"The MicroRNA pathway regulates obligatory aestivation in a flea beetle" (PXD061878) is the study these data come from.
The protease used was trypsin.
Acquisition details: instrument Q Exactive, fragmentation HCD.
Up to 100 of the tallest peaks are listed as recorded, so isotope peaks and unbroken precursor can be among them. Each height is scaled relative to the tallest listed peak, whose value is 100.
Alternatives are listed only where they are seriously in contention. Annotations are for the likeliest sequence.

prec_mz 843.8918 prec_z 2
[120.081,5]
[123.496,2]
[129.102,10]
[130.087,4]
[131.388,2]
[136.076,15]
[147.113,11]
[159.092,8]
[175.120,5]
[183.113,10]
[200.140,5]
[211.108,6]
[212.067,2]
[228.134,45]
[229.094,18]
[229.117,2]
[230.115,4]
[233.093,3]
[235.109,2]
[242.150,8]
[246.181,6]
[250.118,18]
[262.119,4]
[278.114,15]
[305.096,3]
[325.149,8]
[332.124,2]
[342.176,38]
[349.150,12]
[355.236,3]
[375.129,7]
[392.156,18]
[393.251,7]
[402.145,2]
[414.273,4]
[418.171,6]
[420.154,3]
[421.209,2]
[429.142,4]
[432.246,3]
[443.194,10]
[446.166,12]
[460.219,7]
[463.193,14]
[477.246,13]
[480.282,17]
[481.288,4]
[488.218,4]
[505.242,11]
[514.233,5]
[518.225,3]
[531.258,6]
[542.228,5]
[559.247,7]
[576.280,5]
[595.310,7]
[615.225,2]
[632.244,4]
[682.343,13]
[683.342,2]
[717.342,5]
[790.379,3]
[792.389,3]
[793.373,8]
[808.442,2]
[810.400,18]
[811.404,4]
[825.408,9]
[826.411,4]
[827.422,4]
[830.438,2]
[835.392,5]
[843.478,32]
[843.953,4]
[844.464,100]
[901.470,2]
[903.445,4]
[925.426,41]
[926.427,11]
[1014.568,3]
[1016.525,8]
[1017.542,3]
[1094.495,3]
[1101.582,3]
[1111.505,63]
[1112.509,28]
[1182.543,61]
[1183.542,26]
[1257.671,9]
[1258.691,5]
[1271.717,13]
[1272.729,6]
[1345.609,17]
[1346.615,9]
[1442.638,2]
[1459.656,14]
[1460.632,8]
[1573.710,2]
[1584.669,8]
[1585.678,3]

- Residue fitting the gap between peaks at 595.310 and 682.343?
  The residue matching the gap of 87.033 is serine (S), residue mass 87.032.

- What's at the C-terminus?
  Lysine, written K.

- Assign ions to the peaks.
  y1 +K: 147.113
y2 +V: 246.181
y3 +F: 393.251
y4 +S: 480.282
y5 +D: 595.310
y6 +S: 682.343
y7 +Q: 810.400
y8 +D: 925.426
y9 +W: 1111.505
y10 +A: 1182.543
y11 +Y: 1345.609
y12 +N: 1459.656
b2 +IN: 228.134
b3 +N: 342.176
b4 +Y: 505.242
b5 +A: 576.280
y1-H2O: 129.102
y1-NH3: 130.087
y7-H2O: 792.389
y7-NH3: 793.373
b2-NH3: 211.108
b3-NH3: 325.149
b4-NH3: 488.218
b5-NH3: 559.247
a2: 200.140
a4: 477.246
NN internal: 229.094
YA internal: 235.109
NY-CO internal: 250.118
NY internal: 278.114
NYA internal: 349.150
NNY internal: 392.156
NNYA internal: 463.193
immonium F: 120.081
immonium Y: 136.076
immonium W: 159.092
y4 13C: 481.288
y6 13C: 683.342
y7 13C: 811.404
y8 13C: 926.427
y9 13C: 1112.509
y10 13C: 1183.542
y11 13C: 1346.615

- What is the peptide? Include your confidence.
  INNYAWDQSDSFVK [high, 99%]

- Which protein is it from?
  Calcyclin-binding protein (PSYICH_LOCUS6473, A0A9P0CZI3), residues 77 to 90.